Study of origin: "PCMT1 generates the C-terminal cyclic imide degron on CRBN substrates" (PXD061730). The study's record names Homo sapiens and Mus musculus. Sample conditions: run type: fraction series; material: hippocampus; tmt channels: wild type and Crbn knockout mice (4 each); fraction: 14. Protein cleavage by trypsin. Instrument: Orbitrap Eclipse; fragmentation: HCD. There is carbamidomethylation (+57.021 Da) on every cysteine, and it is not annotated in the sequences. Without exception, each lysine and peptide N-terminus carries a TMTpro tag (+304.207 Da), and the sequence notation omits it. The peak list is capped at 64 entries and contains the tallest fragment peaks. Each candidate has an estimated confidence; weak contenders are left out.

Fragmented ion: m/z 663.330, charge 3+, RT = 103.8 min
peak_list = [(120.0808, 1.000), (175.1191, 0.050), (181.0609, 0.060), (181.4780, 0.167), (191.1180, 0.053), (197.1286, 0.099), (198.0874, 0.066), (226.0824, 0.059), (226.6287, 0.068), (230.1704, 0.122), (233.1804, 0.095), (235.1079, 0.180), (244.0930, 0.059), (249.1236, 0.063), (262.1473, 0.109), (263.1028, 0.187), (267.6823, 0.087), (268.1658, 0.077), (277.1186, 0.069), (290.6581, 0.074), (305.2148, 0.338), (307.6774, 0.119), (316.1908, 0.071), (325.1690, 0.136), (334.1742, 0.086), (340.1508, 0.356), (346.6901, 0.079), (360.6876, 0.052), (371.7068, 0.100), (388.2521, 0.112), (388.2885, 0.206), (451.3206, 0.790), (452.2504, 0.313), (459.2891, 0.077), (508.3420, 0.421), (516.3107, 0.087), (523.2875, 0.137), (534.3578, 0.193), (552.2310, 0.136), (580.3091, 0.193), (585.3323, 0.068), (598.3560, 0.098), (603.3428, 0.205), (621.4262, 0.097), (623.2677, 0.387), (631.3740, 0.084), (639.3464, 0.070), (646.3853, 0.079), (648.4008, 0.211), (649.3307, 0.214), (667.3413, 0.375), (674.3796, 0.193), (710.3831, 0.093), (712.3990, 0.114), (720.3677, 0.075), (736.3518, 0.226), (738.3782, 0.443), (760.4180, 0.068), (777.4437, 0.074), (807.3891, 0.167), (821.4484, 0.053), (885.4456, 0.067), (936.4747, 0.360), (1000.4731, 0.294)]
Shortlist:
  M(ox)AGSAFDFENM(ox)K 99%
Modified residues: oxidation on M1 and oxidation on M11
Monoisotopic mass: 1986.9676 Da
Share of listed intensity explained: 56%
Backbone bonds with an ion: 10 of 11
Organism: Mus musculus
Measured neutral mass: 1986.968 Da
Residues whose order the peaks leave open: F8-E9
Labelled peaks:
mz,ion
451.3206,y1
598.3560,y2
712.3990,y3
452.2504,b1
523.2875,b2
580.3091,b3
667.3413,b4
738.3782,b5
885.4456,b6
1000.4731,b7
534.3578,y2-64
648.4008,y3-64
777.4437,y4-64
459.2891,b2-64
516.3107,b3-64
603.3428,b4-64
649.3307,b4-18
674.3796,b5-64
720.3677,b5-18
821.4484,b6-64
936.4747,b7-64
639.3464,a4
710.3831,a5
120.0808,immonium F
305.2148,cleaved tag